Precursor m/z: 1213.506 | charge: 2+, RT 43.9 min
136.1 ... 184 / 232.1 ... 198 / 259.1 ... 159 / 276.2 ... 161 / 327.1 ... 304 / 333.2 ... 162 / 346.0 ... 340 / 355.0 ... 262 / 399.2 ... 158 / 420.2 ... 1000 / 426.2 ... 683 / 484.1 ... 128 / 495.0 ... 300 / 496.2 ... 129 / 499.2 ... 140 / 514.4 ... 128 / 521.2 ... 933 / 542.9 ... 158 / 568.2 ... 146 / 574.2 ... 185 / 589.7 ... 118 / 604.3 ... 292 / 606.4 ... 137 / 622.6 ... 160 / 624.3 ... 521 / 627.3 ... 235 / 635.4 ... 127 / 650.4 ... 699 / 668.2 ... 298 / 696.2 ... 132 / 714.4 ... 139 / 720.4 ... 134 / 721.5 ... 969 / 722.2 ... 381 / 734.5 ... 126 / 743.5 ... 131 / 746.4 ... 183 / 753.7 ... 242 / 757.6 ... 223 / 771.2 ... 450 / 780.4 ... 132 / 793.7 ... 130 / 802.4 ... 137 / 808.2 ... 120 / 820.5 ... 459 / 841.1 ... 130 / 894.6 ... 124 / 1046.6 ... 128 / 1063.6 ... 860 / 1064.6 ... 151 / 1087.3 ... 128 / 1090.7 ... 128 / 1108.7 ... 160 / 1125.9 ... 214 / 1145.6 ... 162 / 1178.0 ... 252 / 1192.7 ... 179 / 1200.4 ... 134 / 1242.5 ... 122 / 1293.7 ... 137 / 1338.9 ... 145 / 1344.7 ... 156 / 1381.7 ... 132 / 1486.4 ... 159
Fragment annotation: 276.2 -> y2; 333.2 -> y3; 420.2 -> y4; 521.2 -> y5; 650.4 -> y6; 721.5 -> y7; 820.5 -> y8; 1063.6 -> y11; 1192.7 -> y12; 1293.7 -> y13; 1178.0 -> y23^2; 802.4 -> y8-H2O; 355.0 -> b4-NH3; 426.2 -> b5-NH3; 771.2 -> b8-NH3; 1046.6 -> b10 or y11-NH3; 1064.6 -> y11 13C
Best hit: ANGEASEEEESTEGGEVAETSGTR (confidence 99%)
Monoisotopic mass: 2425.0001 Da | Intensity explained: 47% | From protein: RNA polymerase sigma factor RpoD (rpoD, A0A2N9AYB8) | Position in protein: 92-115

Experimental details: Sample organism: Methylorubrum extorquens PA1. Enzymatic digestion was performed using trypsin. The peptide ions were fragmented by HCD; the mass spectrometer was Orbitrap Fusion. MS2 resolution: low (0.5 m/z tolerance).